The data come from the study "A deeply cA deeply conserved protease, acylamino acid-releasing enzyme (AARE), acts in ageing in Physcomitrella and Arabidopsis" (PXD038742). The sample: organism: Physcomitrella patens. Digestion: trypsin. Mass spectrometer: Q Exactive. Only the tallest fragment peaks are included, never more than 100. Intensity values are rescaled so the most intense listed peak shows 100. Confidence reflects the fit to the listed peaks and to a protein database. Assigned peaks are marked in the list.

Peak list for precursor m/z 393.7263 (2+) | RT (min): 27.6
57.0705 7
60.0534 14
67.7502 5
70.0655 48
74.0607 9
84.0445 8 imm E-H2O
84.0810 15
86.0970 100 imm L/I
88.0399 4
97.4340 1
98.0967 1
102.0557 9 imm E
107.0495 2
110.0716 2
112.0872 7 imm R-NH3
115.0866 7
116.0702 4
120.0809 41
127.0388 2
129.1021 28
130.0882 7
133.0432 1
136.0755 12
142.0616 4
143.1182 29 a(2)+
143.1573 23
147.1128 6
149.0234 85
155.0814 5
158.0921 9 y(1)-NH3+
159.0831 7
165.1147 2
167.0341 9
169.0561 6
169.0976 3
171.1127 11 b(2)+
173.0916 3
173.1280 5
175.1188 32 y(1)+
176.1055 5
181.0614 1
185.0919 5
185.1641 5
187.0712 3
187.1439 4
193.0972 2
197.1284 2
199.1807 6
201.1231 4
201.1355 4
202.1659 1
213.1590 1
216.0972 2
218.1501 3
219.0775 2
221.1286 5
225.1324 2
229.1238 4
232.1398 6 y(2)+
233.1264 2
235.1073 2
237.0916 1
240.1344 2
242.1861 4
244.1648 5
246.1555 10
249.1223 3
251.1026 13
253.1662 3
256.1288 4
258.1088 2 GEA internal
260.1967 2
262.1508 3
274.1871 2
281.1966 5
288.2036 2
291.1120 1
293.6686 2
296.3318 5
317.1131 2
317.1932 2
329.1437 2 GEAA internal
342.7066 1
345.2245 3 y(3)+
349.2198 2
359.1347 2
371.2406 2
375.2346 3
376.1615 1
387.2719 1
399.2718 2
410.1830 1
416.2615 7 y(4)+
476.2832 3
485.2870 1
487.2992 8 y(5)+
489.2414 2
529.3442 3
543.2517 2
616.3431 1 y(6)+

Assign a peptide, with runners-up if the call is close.
LGEAALGR
Est. probability: 99%
Lower-ranked matches: n/a